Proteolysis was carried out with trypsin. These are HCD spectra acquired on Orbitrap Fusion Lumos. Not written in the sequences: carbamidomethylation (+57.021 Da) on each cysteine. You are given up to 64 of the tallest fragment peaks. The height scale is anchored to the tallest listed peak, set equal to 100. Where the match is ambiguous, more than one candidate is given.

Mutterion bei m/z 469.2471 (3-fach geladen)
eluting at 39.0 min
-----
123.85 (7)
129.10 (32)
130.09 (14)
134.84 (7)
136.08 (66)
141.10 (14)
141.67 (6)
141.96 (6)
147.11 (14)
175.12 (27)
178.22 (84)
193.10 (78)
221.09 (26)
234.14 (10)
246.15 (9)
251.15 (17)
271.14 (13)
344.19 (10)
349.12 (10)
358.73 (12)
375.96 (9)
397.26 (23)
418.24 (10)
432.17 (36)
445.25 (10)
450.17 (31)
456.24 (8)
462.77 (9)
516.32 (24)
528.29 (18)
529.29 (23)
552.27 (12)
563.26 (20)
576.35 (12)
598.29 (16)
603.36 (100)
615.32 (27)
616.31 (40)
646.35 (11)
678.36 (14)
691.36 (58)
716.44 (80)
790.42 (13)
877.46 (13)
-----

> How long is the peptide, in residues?
11 residues.

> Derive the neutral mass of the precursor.
From (m/z − 1.00728) × 3 we get 1404.719 Da.

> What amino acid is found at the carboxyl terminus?
Lysine, i.e. K.

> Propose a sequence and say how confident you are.
K[GG]TGQSVYMHLK (prob. 99%)

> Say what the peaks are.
{"129.10": "y1-18", "130.09": "y1-17", "136.08": "Imm-Y", "147.11": "y1", "344.19": "b2", "397.26": "y3", "432.17": "internal-YMH", "528.29": "y4", "598.29": "b5-18", "616.31": "b5", "691.36": "y5", "790.42": "y6", "877.46": "y7"}

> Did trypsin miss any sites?
No.